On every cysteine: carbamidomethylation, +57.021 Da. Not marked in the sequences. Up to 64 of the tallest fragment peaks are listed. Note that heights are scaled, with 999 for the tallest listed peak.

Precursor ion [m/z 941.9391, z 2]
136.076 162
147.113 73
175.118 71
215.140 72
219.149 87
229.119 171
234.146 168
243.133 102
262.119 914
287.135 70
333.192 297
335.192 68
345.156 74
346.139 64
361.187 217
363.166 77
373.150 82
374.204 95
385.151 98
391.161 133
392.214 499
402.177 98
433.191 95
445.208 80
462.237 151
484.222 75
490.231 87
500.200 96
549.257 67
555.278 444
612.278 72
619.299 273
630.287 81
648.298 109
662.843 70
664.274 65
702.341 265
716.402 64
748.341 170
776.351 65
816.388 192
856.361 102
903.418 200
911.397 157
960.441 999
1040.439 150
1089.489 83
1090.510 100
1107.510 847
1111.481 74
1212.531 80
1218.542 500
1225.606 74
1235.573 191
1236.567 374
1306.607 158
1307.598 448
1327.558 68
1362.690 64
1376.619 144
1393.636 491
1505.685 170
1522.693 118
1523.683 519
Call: GGFVESAQFGSNFYGTSK
Probability: 99%
Modified residues: none
Molecular formula: C85H119N21O28
Error: +5.5 ppm
Intensity explained: 63%
Cleavages seen: 15 of 17
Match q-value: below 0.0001
Protein match: guanylate kinase (SMACR_01050, A0A8S8ZW15)
Neutral mass: 1881.864 Da
Residues the ladder does not order: G1-F3
Peak identities: 960.441 = y9; 262.119 = b3; 1107.510 = y10; 1218.542 = y11-NH3; 392.214 = y4; 1393.636 = y13; 555.278 = y5; 333.192 = a4; 702.341 = y6; 361.187 = b4; 903.418 = y8; 816.388 = y7; 1235.573 = y11; 229.119 = int. VE; 234.146 = y2; 136.076 = Y immonium; 1306.607 = y12; 462.237 = a5; 1376.619 = y13-NH3; 1522.693 = y14; 648.298 = b7; 374.204 = y4-H2O; 490.231 = b5; 630.287 = b7-H2O; 147.113 = y1; 287.135 = int. SAQ; 335.192 = y3; 776.351 = b8

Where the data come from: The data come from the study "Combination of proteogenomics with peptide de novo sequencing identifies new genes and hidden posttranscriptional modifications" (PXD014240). Sampled organism(s): Sordaria macrospora. Proteins were proteolysed with trypsin.